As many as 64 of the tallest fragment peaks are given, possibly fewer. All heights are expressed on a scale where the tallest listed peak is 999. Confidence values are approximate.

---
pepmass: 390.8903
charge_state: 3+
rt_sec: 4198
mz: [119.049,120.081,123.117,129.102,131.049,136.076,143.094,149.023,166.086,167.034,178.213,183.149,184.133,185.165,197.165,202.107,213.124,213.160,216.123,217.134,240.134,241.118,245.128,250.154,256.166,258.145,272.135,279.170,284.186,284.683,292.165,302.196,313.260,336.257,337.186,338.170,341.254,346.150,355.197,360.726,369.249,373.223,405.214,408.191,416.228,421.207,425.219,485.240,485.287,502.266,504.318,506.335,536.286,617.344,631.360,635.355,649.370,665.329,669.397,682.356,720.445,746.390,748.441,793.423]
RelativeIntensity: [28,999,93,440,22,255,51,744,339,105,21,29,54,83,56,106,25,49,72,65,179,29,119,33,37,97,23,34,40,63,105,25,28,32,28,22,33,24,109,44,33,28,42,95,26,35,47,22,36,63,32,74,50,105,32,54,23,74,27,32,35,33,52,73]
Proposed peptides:
1) KEPFYKVLF (confidence 99%)
Chemical formula: C60H87N11O13 | Monoisotopic mass: 1169.6485 Da | Explained intensity: 54% | Backbone bonds with an ion: 7 of 8 | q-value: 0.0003 | Protein: WD repeat-containing protein 72 (WDR72, Q3MJ13) | Location: 333-341 | Taxon: Homo sapiens | Order not shown by the fragments: K1-E2
Annotated peaks: {"120.081": "immonium F", "136.076": "immonium Y", "166.086": "y1", "185.165": "internal VL-CO", "213.160": "internal VL", "217.134": "internal PF-CO", "240.134": "b2-H2O", "241.118": "b2-NH3", "245.128": "internal PF", "258.145": "b2", "279.170": "y2", "292.165": "internal YK", "337.186": "b3-H2O", "338.170": "b3-NH3", "341.254": "internal KVL", "355.197": "b3", "408.191": "internal PFY", "485.240": "b4-NH3", "502.266": "b4", "504.318": "internal YKVL", "506.335": "y4", "536.286": "internal PFYK", "635.355": "internal PFYKV", "665.329": "b5", "669.397": "y5", "748.441": "internal PFYKVL", "793.423": "b6"}

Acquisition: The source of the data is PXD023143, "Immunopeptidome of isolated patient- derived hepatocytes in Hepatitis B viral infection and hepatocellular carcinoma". Sample from Homo sapiens. Sample conditions: extract: HLA-I bound peptides (immunoprecipitation). Take into account that no protease digestion was applied to these peptides. Setup: Orbitrap Fusion Lumos, HCD.